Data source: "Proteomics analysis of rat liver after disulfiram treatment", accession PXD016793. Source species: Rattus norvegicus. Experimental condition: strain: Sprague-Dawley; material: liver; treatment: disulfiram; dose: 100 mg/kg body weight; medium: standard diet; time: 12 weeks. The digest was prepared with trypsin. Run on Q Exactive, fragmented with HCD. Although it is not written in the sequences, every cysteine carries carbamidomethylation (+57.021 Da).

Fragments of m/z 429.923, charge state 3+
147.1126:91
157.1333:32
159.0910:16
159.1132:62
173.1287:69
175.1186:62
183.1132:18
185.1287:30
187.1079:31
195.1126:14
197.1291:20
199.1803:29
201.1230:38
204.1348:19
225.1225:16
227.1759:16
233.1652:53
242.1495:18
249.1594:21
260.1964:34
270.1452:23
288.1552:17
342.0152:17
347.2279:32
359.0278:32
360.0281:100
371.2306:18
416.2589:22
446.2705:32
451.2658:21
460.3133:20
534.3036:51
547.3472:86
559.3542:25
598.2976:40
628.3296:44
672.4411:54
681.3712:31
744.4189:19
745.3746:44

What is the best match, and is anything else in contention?
KELQELSLSIK
Confidence in the match: very high

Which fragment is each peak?
147.1126 [y1] | 260.1964 [y2] | 270.1452 [internal SLS-H2O] | 288.1552 [internal SLS] | 347.2279 [y3] | 371.2306 [b3] | 460.3133 [y4] | 547.3472 [y5] | 628.3296 [b5]

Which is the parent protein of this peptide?
E3 UFM1-protein ligase 1 (Ufl1, B2GV24), residues 769 to 779; it is shared, with other genes numbering 1.

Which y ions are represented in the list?
y1, y2, y3, y4 and y5.

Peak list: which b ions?
b3 and b5.